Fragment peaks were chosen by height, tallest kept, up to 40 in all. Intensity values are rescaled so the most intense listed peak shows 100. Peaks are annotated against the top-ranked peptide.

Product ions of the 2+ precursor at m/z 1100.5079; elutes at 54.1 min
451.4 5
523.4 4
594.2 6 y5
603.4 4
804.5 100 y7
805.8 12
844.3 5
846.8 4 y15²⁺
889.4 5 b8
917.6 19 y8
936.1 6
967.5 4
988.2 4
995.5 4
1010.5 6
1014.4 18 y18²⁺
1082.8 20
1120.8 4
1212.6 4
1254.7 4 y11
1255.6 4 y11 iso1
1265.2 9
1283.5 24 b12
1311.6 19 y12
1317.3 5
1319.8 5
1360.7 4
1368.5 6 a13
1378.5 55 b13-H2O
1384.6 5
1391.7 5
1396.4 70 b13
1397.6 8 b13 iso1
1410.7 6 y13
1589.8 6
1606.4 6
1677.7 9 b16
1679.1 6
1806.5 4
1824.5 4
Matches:
#1 GDTFSC[+47.9847]MVGHEALPLAFTQK	moderate

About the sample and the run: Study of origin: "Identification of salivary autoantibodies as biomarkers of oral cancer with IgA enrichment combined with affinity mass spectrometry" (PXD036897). Source organism: Homo sapiens. Conditions of this sample: run type: fraction series; strain: OECM-1 and SCC4 cell lysate (mixed); material: antigens immunoprecipitated with salivary IgA; treatment: pull-down with pooled salivary IgA (peptide M beads); extract: SDS-PAGE in-gel tryptic digest; fraction: gel slice 05. Protease for the digest: trypsin. Setup: LTQ Orbitrap XL, CID. Low-resolution MS/MS; allow 0.5 m/z on fragment masses.